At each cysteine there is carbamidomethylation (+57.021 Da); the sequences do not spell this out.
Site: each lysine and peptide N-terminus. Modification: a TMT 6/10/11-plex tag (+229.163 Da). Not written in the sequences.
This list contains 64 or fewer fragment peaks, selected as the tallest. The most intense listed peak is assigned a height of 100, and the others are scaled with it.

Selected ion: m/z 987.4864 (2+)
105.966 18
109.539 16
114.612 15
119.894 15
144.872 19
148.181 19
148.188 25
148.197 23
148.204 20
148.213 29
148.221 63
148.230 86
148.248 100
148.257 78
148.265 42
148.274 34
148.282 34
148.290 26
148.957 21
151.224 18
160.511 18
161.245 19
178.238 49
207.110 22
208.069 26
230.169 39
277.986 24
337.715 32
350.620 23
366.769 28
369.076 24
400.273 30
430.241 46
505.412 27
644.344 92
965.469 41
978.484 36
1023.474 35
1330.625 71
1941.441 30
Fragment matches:
430.241  y4
1330.625  y12
400.273  b2
644.344  b4
1023.474  b7
978.484  prec-18^2
230.169  cleaved tag
Peptide: GLEDSYESSVTFPTGR
Probability: 0.90
Mods: only the fixed ones | Chemical formula: C83[13C]4H133N20[15N]O31 | Calculated mass: 1972.9581 Da | Explained intensity: 25% | Bonds covered: 4 of 15 | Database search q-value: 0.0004 | Protein match: Phospholipase B-like (PLBD2, A0ABI7XRM0) | Protein positions: 191-206 | Precursor neutral mass: 1972.958 Da | Order not shown by the fragments: G1-L2, E3-D4, S5-E7, S8-F12, P13-R16

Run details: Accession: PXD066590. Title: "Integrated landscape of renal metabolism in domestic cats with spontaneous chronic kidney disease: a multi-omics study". Taxonomy: Felis catus. Recorded for this sample: material: kidney cortex. The digesting enzyme was trypsin. For these measurements the instrument was Orbitrap Fusion Lumos.